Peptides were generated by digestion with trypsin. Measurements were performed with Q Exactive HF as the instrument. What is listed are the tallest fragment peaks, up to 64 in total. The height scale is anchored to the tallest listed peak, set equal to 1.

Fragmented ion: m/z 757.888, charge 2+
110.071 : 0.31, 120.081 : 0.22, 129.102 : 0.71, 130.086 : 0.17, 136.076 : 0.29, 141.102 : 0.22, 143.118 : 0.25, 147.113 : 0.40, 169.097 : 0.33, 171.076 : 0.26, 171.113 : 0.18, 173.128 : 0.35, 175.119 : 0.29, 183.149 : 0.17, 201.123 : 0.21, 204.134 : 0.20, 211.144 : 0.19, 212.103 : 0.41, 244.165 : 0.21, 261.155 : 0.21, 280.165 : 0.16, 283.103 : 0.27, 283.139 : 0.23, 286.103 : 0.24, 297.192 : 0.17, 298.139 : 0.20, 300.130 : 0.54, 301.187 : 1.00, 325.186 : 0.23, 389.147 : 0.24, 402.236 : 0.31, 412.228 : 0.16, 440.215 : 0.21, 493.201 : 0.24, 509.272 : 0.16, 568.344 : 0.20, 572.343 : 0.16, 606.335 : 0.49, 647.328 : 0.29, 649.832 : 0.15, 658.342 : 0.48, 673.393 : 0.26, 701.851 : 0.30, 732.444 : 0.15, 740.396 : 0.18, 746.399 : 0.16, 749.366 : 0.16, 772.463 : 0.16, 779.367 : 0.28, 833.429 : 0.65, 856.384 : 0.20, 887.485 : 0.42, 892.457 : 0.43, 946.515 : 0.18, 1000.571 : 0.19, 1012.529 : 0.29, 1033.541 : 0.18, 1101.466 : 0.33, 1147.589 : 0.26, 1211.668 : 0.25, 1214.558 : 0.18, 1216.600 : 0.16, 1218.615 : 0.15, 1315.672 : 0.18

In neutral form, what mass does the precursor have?
The calculation (m/z − 1.00728) × 2 returns 1513.761 Da.

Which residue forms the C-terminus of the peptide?
It is lysine (K).

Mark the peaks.
y3+ 301.187 | y1-H2O+ 129.102 | y12++ 606.335 | y9+ 887.485 | y1+ 147.113 | y4+ 402.236 | y7+ 673.393 | b2-H2O+ 171.076 | y12+ 1211.668 | b3-H2O+ 286.103 | int PNL 325.186 | int DPNL 440.215 | y2+ 204.134 | y10+ 1000.571 | y1-NH3+ 130.086 | y8+ 772.463 | y6+ 572.343 | p-NH3++ 749.366

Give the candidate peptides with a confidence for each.
STDPNLDVTGLTPGK
Assignment confidence: 0.99

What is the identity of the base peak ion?
Assignment for m/z 301.187: y3+, i.e. the last 3 residues (PGK), charge 1+.

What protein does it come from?
non-specific serine/threonine protein kinase (A0A7M7T6N7), residues 5282 to 5296 (shared; other genes: 9).

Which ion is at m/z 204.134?
m/z 204.134 represents y2+, namely the last 2 residues (GK), charge 1+.